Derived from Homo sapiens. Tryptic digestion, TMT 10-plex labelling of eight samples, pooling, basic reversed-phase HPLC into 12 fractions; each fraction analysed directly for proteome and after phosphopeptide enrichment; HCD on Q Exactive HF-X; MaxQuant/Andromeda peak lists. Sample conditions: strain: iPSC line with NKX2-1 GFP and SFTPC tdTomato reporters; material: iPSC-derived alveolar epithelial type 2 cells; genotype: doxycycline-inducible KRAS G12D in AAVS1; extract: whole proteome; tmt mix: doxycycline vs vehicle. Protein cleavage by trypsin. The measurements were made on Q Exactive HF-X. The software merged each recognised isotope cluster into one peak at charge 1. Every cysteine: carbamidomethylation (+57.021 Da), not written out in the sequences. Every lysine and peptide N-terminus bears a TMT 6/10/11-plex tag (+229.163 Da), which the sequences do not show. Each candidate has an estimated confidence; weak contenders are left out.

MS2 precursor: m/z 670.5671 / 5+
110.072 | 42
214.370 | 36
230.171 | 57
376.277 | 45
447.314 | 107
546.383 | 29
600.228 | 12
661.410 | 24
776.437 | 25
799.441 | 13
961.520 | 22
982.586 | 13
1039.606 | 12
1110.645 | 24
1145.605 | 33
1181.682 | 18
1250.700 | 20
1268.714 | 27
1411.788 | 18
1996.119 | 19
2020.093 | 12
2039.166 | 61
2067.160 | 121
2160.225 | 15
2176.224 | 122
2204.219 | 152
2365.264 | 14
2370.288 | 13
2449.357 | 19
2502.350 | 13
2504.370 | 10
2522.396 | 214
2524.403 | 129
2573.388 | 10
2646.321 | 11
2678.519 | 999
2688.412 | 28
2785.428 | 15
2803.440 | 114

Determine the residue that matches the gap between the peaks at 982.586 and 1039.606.
Taking the difference yields 57.020, in agreement with glycine (G), residue mass 57.021.

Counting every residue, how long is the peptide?
It contains 27 residues.

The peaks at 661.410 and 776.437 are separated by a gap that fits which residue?
Gap: 115.027 | Match: aspartate (D) | Residue mass: 115.027

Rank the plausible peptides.
GSKGGHGAASPSEKGAHPSGGADDVAK
Assignment confidence: almost certain, 99%
Other candidates: none found

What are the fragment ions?
110.07 → immonium H
230.17 → whole tag
376.28 → y1
447.31 → y2
546.38 → y3
661.41 → y4
776.44 → y5
961.52 → y8
982.59 → b6
1039.61 → b7
1110.65 → b8
1145.61 → y10
1181.68 → b9
1250.70 → b10-H2O
1268.71 → b10
1996.12 → b15
2039.17 → a16
2067.16 → b16
2176.22 → a17
2204.22 → b17
2370.29 → b19-H2O
2502.35 → b21
2573.39 → b22
2688.41 → b23
2785.43 → b24-H2O
2803.44 → b24